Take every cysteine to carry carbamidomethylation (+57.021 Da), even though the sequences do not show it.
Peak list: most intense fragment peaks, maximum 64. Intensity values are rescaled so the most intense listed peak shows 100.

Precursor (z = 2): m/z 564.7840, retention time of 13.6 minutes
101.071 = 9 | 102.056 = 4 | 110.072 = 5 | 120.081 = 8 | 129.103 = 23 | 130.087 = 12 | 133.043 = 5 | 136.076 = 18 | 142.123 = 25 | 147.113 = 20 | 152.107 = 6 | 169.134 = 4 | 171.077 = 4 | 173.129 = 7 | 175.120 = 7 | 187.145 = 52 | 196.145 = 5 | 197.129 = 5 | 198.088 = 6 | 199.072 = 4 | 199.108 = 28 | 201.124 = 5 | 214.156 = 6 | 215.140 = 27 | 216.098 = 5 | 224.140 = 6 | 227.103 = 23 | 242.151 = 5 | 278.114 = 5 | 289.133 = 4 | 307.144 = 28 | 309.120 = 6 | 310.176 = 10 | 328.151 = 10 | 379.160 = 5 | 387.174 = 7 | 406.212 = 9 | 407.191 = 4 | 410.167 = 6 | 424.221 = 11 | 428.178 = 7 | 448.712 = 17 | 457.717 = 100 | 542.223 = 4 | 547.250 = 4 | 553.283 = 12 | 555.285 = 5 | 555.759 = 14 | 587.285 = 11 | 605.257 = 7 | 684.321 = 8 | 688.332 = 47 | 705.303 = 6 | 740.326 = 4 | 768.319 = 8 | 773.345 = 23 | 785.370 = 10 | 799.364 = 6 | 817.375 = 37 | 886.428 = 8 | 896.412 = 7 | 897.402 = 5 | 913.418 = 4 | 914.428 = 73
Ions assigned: y1 +K 147.113, y2 +Y 310.176, y3 +N 424.221, y4 +Y 587.285, y5 +T 688.332, y6 +E 817.375, y7 +P 914.428, y7^2+ 457.717, b2 +IT 215.140, y1-18 129.103, y1-17 130.087, y3-18 406.212, y3-17 407.191, y6-18 799.364, y7-18 896.412, y7-17 897.402, y7-18^2+ 448.712, b2-18 197.129, a2 187.145, internal TP 199.108, internal PE 227.103, internal YN 278.114, internal TPE 328.151, internal TYN 379.160, internal TYNY 542.223, internal PETYN 605.257, internal PETYNY 768.319, immonium E 102.056, immonium Y 136.076
Top candidate: ITPETYNYK (99%)
Mods: none
Theoretical neutral mass: 1127.5499 Da
Error: +3.1 ppm
Share of listed intensity explained: 68%
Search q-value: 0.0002
Protein match: Uncharacterized protein (PF3D7_0515600, Q8I3V2)
Position in protein: 471-479
Taxon: Plasmodium falciparum

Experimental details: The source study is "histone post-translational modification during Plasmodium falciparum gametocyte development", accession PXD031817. Sample origin: Plasmodium falciparum 3D7. Sample conditions: strain: 3D7; material: gametocytes; extract: acid-extracted histones, in-gel digest. The peptides result from digestion with trypsin. Instrument for these spectra: Q Exactive Plus.